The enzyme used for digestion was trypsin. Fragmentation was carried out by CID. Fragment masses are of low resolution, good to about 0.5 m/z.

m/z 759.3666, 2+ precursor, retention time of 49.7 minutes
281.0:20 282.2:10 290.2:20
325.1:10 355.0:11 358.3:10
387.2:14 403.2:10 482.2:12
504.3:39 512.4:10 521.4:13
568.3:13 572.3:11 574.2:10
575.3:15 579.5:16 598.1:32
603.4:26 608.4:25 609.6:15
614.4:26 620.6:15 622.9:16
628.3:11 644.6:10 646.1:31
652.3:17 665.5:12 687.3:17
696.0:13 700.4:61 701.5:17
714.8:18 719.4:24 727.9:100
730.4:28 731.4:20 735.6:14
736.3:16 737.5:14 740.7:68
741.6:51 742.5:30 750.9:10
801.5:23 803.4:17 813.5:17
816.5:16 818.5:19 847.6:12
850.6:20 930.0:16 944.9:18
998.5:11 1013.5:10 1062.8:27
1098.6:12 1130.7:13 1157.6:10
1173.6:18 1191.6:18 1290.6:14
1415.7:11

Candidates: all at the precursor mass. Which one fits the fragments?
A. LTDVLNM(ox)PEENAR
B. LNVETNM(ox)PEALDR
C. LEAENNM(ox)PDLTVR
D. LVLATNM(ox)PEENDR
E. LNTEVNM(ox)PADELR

Choose B, LNVETNM(ox)PEALDR. Count the b and y ions that match: 3 for A, 10 for B, 4 for C, 1 for D and 6 for E.

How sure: almost certain
Identified fragments:
y2 290.2
y3 403.2
y5 603.4
y11++ 646.1
y6 700.4
y6 M+1 701.5
b7-NH3 801.5
b7 818.5
y7 847.6
b10-NH3 1098.6
y10-H2O 1173.6
y10 1191.6
y11 1290.6